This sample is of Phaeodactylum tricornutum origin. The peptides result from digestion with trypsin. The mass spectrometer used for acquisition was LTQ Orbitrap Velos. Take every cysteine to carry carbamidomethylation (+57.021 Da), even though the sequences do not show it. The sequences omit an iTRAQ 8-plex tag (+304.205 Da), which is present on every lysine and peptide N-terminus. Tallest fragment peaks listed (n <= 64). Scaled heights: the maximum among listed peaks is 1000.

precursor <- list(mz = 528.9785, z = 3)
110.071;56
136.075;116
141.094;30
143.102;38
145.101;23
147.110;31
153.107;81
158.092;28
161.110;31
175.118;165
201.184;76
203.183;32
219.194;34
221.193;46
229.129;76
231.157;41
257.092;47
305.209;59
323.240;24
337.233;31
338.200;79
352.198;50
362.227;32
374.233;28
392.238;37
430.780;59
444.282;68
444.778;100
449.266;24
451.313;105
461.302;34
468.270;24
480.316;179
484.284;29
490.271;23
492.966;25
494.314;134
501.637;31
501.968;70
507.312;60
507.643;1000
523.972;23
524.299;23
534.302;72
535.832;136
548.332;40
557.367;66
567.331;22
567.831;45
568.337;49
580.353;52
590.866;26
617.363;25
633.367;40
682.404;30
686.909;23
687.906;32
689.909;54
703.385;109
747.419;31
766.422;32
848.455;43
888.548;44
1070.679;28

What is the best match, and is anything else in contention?
RLVTNVM(+15.99)YLR
Confidence: 99%

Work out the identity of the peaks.
136.075: immonium Y
158.092: y1-NH3
175.118: y1
231.157: b1++
305.209: tag ion
337.233: b3++
444.778: b5++
461.302: b1
494.314: b6++
507.643: precursor-CH4SO+++
534.302: y4-CH4SO
557.367: b2-NH3
567.831: b7++
568.337: b7++ isotope
633.367: y5-CH4SO
848.455: y7-CH4SO
888.548: b5

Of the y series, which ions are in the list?
y1.

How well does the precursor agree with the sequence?
Calculated m/z 528.9781 implies an error of +0.8 ppm.